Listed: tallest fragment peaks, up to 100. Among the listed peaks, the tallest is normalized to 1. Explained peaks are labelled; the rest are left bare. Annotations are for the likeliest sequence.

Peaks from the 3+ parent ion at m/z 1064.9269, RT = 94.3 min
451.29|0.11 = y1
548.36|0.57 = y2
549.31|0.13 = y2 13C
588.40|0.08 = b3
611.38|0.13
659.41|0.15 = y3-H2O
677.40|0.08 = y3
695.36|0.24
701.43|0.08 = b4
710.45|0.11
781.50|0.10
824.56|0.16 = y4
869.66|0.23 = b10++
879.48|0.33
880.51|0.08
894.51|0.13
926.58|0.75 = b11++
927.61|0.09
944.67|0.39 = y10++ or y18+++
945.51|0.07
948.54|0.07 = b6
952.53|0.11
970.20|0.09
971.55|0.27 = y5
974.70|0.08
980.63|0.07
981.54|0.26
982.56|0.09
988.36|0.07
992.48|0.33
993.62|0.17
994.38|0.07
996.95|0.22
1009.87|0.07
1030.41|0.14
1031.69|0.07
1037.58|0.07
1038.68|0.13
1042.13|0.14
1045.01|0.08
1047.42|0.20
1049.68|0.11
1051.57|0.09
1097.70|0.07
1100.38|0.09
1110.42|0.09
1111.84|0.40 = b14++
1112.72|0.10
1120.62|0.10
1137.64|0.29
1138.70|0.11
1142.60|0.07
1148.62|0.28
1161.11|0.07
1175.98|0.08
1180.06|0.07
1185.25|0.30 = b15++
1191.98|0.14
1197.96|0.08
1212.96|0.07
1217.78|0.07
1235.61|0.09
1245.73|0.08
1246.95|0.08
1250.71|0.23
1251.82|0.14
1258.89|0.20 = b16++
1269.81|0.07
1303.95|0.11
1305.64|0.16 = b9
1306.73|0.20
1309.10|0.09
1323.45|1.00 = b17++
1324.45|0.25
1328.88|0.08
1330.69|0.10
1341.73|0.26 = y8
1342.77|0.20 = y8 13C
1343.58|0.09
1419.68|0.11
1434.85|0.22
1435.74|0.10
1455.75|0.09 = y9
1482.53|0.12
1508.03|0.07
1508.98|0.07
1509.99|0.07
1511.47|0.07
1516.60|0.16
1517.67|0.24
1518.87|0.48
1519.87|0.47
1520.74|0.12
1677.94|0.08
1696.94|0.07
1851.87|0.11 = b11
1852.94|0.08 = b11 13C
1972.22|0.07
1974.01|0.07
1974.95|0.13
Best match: (+304.21)-GLLLSC(+57.02)IEDK(+304.21)NPC(+57.02)IFFEPK(+304.21) [confident, 99%]
Mods: a TMTpro tag on the N-terminus, carbamidomethylation on C6, a TMTpro tag on K10, carbamidomethylation on C13 and a TMTpro tag on K19
Molecular formula: C127[13C]21H237N27[15N]6O39S2
Monoisotopic mass: 3191.7545 Da
Share of listed intensity explained: 37%
Backbone bonds with an ion: 11 of 18
Protein: 2-oxoisovalerate dehydrogenase subunit beta, mitochondrial (BCKDHB, P21953)
Protein positions: 223-241
Precursor neutral mass: 3191.759 Da
Residues the ladder does not order: G1-L3, S5-C6, I7-D9, P12-I14

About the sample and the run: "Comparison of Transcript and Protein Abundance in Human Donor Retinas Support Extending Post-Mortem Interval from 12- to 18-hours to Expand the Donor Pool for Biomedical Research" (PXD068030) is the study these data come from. The sample was sourced from Homo sapiens. Experimental condition: material: retina (macular punch inferior to fovea); mixed in multiplex: post-mortem interval 12 h and 18 h, 7 donors; fraction: high pH fraction 35% acetonitrile. The digestion used trypsin. The spectra come from Orbitrap Eclipse, and fragmentation was by CID. Fragments were measured at unit resolution, so match them within 0.5 m/z.